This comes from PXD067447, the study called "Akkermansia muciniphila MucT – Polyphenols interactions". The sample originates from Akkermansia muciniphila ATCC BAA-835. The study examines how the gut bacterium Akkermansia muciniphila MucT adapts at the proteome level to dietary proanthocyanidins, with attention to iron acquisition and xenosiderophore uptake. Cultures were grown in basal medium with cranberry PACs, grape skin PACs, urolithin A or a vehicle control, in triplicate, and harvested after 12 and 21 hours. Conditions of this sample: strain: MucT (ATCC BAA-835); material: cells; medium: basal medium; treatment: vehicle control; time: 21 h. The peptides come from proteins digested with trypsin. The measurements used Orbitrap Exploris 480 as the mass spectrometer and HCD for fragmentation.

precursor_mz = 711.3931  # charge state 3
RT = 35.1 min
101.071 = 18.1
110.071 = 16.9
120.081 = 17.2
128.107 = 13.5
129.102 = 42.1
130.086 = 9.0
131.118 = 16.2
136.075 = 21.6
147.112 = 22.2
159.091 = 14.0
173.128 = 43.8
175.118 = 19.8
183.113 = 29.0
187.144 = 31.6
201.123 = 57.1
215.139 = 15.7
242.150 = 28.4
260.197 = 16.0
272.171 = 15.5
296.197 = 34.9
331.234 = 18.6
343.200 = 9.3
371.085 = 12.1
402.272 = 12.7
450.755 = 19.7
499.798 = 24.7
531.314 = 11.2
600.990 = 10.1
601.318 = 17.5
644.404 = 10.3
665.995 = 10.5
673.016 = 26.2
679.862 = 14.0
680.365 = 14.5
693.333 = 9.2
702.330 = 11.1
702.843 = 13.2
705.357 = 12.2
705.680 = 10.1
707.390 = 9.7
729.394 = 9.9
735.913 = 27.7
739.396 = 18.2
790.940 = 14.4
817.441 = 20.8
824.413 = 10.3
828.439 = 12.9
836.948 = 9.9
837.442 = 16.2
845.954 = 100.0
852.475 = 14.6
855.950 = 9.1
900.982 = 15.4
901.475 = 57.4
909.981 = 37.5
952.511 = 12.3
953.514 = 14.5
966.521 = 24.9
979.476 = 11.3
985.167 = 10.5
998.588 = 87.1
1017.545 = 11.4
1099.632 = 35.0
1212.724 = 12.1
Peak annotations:
  101.071 immonium Q
  129.102 y1-H2O
  130.086 y1-NH3
  136.075 immonium Y
  147.112 y1
  173.128 a2
  183.113 b2-H2O
  187.144 int(TL-CO)
  201.123 b2
  215.139 int(TL)
  242.150 int(LQ)
  260.197 y2
  296.197 b3-H2O
  331.234 y3
  343.200 int(TLQ)
  402.272 y4
  499.798 y9^2+
  531.314 y5
  644.404 y6
  735.913 y14^2+
  817.441 y15^2+
  836.948 y16-H2O^2+
  837.442 y16-NH3^2+
  845.954 y16^2+
  900.982 y17-H2O^2+
  901.475 b17^2+
  909.981 y17^2+
  966.521 y18^2+
  998.588 y9
  1099.632 y10
  1212.724 y11
Sequence: VTLQGYGNSLTPEKLEAALK (secure, 99%)
Mods: none; Elemental formula: C95H158N24O31; Calculated mass: 2131.1525 Da; Error: +2.3 ppm; Share of listed intensity explained: 67%; Source protein: GreA/GreB family elongation factor (Amuc_0531, B2UNZ9); Position in protein: 105-124